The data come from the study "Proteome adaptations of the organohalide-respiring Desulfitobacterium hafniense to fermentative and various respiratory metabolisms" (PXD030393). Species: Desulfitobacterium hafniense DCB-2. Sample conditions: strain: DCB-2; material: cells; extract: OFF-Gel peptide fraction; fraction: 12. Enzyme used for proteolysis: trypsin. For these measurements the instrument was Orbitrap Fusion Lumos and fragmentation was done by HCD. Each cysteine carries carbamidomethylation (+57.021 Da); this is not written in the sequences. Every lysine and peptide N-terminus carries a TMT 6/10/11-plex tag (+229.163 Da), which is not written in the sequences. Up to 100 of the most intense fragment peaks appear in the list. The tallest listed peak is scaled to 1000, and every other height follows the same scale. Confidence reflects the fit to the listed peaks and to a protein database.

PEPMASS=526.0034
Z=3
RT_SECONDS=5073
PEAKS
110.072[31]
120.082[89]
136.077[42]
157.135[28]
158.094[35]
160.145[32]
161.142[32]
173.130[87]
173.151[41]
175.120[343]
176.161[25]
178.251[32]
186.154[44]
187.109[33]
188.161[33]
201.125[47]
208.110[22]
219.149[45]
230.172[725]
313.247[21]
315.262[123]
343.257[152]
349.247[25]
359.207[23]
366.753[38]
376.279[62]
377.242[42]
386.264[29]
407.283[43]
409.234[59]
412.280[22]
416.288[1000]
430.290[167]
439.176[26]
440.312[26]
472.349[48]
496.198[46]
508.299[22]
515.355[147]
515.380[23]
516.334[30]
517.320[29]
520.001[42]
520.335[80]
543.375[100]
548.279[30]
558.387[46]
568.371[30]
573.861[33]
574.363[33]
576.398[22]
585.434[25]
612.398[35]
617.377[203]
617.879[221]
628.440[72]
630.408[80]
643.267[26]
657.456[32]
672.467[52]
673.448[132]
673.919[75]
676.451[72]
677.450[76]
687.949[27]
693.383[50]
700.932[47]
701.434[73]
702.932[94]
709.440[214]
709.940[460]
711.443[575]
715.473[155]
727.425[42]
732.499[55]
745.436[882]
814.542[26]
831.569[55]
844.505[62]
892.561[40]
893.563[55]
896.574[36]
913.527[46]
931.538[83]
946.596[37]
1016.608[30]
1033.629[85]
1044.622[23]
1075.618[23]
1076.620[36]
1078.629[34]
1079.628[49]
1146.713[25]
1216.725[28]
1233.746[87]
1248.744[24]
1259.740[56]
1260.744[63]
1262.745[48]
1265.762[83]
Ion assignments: {"416.288": "y5++", "745.436": "b5", "230.172": "intact tag", "175.120": "y1", "617.879": "y9++ iso1", "617.377": "y9++", "430.290": "b2", "715.473": "y4-NH3", "343.257": "b1", "515.355": "y2-NH3", "315.262": "a1", "543.375": "b3", "173.130": "internal SL-CO", "1233.746": "y9", "1033.629": "y7", "931.538": "b7", "630.408": "b4", "628.440": "y3-NH3", "844.505": "b6", "831.569": "y5", "732.499": "y4", "201.125": "internal SL", "913.527": "b7-H2O", "558.387": "internal SIK", "407.283": "y5-H2O++", "727.425": "b5-H2O", "520.001": "parent-H2O+++", "366.753": "y4++", "946.596": "y6", "612.398": "b4-H2O", "158.094": "y1-NH3", "574.363": "y8++ iso1", "573.861": "y8++", "187.109": "internal VS", "657.456": "internal VSIK", "1016.608": "y7-NH3", "517.320": "y7++", "1216.725": "y9-NH3", "814.542": "y5-NH3", "1146.713": "y8", "1044.622": "b8", "515.380": "a3", "412.280": "b2-H2O"}
Suggested sequence: ISLSDVSIKR (99%)
Modified residues: only the fixed ones; Chemical formula: C64[13C]8H128N16[15N]2O20; Share of listed intensity explained: 61%; Bonds covered: 9 of 9; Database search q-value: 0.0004; From protein: CRISPR-associated protein, CT1132 family (Dhaf_3938, B8FSG4); Protein positions: 38-47; Taxon: Desulfitobacterium hafniense